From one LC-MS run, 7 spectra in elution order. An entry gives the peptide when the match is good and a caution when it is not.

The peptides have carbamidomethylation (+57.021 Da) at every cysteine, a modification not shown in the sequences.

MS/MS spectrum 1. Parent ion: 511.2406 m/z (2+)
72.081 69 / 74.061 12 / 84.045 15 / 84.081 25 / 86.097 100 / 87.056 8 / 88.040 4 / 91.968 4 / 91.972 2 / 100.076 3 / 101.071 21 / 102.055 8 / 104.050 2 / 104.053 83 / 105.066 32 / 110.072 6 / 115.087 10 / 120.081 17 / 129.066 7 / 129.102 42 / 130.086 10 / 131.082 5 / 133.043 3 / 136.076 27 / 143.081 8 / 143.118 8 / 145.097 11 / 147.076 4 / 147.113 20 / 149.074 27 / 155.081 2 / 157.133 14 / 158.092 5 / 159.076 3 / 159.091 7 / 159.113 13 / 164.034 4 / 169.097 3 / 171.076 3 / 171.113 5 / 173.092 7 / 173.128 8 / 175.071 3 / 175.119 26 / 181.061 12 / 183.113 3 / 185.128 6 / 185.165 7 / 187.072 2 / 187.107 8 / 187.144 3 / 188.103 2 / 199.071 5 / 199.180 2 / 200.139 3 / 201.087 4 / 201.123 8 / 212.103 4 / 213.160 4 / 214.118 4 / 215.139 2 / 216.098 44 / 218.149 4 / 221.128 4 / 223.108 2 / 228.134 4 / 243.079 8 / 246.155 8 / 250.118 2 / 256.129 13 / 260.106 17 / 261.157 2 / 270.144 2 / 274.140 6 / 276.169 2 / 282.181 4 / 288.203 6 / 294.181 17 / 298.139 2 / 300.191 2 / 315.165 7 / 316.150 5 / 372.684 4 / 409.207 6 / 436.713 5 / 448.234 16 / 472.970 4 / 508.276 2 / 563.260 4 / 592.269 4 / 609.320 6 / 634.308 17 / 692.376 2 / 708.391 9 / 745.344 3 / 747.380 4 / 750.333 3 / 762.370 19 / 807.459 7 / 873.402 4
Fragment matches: y1 at 175.12; y2 at 288.20; y3 at 448.23; y4 at 634.31; y5 at 762.37; b2 at 260.11; y1-NH3 at 158.09; y5-NH3 at 745.34; y6-NH3 at 873.40; b2-NH3 at 243.08; imm. Q-NH3 at 84.05; imm. L/I at 86.10; imm. Q at 101.07; imm. M at 104.05; imm. C(cam) at 133.04; imm. W at 159.09
Candidate peptides:
1. MQQWCLR (confidence 85%)
2. something else (confidence 15%)

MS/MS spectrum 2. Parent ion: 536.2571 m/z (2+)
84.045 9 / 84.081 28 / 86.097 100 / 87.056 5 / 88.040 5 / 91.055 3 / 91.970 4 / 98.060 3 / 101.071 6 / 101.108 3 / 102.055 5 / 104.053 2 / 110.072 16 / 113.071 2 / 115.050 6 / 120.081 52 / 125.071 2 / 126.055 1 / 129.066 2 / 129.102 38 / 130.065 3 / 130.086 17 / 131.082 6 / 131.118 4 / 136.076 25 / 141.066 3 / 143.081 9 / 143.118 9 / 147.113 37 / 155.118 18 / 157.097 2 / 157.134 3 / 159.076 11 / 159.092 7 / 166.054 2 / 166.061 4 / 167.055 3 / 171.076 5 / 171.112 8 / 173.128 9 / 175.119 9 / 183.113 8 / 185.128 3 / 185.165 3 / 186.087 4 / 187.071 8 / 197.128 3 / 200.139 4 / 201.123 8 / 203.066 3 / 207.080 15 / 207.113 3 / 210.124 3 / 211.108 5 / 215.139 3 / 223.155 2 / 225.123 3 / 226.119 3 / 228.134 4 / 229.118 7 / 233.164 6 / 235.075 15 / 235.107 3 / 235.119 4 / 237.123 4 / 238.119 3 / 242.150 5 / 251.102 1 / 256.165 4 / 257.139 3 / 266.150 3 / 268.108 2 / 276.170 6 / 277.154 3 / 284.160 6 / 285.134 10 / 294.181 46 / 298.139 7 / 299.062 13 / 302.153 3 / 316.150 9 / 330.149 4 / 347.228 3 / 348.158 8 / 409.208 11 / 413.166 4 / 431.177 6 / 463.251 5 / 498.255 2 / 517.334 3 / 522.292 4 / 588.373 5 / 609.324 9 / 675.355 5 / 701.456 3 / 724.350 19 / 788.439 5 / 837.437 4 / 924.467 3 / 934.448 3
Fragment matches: y1 at 147.11; y6 at 724.35; y7 at 837.44; y8 at 924.47; b2 at 235.08; b3 at 348.16; y1-H2O at 129.10; y1-NH3 at 130.09; b2-CH4SO at 171.08; b3-CH4SO at 284.16; b3-H2O at 330.15; a2 at 207.08; imm. K-NH3 at 84.08; imm. L/I at 86.10; imm. D at 88.04; imm. K at 101.11; imm. M at 104.05; imm. Y at 136.08
Candidate peptides:
1. M(+15.99)SLPDTTYK (confidence 35%)
2. something else (confidence 65%)

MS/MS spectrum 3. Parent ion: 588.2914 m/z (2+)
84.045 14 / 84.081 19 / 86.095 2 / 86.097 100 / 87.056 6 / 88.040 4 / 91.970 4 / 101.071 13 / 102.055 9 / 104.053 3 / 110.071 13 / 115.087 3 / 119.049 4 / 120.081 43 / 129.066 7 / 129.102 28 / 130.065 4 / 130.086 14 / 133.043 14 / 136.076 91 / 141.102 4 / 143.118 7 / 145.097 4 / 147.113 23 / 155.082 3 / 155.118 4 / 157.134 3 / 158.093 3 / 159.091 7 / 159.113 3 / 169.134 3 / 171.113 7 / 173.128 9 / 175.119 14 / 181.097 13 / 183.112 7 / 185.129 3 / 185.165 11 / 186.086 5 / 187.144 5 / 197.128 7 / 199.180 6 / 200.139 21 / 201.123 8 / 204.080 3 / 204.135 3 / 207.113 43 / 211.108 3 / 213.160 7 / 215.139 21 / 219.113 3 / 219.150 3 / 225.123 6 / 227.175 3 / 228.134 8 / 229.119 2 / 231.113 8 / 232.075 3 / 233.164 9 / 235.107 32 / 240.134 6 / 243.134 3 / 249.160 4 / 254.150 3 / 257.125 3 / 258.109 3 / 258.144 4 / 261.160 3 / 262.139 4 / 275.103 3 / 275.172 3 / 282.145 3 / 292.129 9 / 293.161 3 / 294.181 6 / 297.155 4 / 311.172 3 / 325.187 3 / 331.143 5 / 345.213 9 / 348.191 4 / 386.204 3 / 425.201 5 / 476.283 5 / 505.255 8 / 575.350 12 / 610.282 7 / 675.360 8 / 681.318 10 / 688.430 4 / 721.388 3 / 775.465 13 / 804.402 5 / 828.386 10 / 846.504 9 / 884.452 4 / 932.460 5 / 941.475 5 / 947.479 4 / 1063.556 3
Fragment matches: y1 at 147.11; y2 at 262.14; y3 at 425.20; y5 at 610.28; y6 at 681.32; y7 at 828.39; y8 at 941.48; b2 at 235.11; b3 at 348.19; y1-H2O at 129.10; y1-NH3 at 130.09; a2 at 207.11; int AG at 129.07; int GQ-CO at 158.09; int GQ at 186.09; int FA at 219.11; int LF-CO at 233.16; int AGQ at 257.13; int LF at 261.16; int QY at 292.13; imm. Q-NH3 at 84.05; imm. K-NH3 at 84.08; imm. L/I at 86.10; imm. D at 88.04; imm. Q at 101.07; imm. F at 120.08; imm. Y at 136.08
Candidate peptides:
1. AYLFAGQYDK (confidence 95%)

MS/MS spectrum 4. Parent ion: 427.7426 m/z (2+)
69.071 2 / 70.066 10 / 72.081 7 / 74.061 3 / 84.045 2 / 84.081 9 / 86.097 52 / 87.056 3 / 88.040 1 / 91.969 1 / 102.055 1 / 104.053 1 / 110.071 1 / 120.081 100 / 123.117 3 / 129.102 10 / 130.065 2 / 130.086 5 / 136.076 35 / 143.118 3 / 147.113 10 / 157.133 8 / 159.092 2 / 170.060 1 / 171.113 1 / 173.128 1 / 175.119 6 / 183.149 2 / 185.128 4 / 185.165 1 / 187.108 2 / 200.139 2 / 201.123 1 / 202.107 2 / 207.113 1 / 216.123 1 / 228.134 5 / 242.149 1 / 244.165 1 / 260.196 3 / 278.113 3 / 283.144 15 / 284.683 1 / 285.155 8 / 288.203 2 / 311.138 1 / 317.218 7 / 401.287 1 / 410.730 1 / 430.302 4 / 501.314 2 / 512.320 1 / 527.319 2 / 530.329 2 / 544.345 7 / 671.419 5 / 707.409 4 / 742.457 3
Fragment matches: y1 at 147.11; y2 at 260.20; y3 at 317.22; y4 at 430.30; y5 at 544.35; y6 at 707.41; b2 at 311.14; y1-H2O at 129.10; y1-NH3 at 130.09; y5-NH3 at 527.32; a2 at 283.14; int LG-CO at 143.12; int LG at 171.11; int NL-CO at 200.14; int NL at 228.13; int YN at 278.11; int NLG at 285.16; imm. K-NH3 at 84.08; imm. L/I at 86.10; imm. N at 87.06; imm. F at 120.08; imm. Y at 136.08
Candidate peptides:
1. FYNLGLK (confidence 50%)
2. FYNIGLK (confidence 50%)
These differ only by I and L, which have the same mass.

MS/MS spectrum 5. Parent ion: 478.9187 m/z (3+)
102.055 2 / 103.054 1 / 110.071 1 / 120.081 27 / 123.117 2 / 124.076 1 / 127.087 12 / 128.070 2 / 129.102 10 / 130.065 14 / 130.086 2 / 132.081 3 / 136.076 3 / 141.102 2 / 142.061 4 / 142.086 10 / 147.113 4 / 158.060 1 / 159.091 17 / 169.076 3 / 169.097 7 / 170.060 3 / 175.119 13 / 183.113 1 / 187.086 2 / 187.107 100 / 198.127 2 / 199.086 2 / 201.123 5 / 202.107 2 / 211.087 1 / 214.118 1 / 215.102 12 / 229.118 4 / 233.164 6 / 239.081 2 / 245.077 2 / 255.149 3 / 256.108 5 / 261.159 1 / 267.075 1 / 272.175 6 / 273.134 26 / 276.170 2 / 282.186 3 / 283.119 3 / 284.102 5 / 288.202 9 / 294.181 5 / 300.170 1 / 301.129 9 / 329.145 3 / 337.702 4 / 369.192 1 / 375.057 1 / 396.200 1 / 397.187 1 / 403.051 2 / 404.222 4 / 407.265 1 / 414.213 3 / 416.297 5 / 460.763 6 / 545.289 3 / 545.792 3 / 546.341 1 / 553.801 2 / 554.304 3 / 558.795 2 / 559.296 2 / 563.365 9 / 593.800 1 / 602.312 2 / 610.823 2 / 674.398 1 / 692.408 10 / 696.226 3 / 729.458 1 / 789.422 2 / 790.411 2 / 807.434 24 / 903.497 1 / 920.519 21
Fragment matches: y1 at 175.12; y3 at 416.30; y4 at 563.37; y4++ at 282.19; y5 at 692.41; y6 at 807.43; y6++ at 404.22; y4-NH3 at 546.34; y5-H2O at 674.40; y5-H2O++ at 337.70; y6-H2O at 789.42; y6-NH3 at 790.41; imm. E at 102.06; imm. F at 120.08
Candidate peptides:
1. (-17.03)-QKQIM(+15.99)DEFIKR (confidence 50%)
2. something else (confidence 50%)

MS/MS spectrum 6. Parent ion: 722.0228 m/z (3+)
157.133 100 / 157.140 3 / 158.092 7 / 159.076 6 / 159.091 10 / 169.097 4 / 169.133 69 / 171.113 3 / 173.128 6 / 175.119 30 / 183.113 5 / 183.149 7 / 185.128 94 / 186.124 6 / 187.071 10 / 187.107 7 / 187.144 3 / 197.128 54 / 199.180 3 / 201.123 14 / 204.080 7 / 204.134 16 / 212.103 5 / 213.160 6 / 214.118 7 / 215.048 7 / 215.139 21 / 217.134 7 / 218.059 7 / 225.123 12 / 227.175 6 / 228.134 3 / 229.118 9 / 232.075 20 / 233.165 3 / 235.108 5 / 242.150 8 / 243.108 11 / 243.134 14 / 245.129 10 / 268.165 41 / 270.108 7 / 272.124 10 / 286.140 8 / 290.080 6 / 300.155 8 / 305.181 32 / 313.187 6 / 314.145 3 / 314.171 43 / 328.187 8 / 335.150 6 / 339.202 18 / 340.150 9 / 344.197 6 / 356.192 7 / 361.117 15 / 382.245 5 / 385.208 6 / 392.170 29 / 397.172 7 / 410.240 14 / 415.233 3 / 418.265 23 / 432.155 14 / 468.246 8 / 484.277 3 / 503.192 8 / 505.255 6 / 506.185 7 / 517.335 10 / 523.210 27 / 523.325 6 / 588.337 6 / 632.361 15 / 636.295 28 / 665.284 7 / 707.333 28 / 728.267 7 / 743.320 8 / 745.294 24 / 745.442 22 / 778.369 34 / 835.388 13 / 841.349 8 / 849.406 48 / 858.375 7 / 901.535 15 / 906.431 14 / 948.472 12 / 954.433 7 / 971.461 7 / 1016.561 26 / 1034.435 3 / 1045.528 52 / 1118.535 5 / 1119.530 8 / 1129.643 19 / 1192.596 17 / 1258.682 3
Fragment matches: nothing assigned
Candidate peptides: unassigned

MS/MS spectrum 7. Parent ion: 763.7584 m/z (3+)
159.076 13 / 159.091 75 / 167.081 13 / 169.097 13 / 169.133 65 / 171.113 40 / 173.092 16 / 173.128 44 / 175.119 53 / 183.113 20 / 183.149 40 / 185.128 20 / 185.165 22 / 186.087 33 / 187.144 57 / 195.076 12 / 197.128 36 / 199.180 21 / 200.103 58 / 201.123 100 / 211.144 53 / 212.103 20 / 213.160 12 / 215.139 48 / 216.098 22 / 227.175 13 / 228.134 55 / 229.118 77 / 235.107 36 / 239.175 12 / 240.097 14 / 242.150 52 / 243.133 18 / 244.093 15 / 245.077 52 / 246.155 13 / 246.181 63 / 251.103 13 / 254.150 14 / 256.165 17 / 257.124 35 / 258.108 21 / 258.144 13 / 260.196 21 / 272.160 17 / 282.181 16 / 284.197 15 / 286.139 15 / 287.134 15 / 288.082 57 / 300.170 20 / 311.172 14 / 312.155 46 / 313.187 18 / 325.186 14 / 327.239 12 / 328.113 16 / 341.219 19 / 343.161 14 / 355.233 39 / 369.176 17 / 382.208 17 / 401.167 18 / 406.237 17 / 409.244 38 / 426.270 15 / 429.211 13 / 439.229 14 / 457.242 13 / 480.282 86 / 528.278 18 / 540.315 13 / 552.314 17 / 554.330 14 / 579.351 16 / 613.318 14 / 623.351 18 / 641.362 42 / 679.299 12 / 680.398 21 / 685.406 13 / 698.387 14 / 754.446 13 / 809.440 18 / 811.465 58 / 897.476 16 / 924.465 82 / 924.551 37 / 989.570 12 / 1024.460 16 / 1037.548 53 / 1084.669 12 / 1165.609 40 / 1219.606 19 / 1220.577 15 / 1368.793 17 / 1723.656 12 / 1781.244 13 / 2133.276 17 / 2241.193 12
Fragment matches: y2 at 246.18; y3 at 409.24; y4 at 480.28; y5 at 579.35; y6 at 680.40; y7 at 809.44; y8 at 924.47; y9 at 1037.55; y11 at 1165.61; b2 at 171.11; b3 at 284.20; b4 at 355.23; b7 at 641.36; b8 at 754.45; b9 at 811.47; b10 at 924.55; b6-H2O at 552.31; b7-H2O at 623.35; a4 at 327.24; int AEG-H2O at 240.10; int GIA at 242.15; int IAS-H2O at 254.15; int AEG at 258.11; int IAS at 272.16; int ASQ at 287.13; int QAL at 313.19
Candidate peptides:
1. IGIASQALGIAEGALDETVAYVK (confidence 90%)

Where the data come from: The protease here was trypsin. Mass spectrometer: Q Exactive. Fragmentation method: HCD.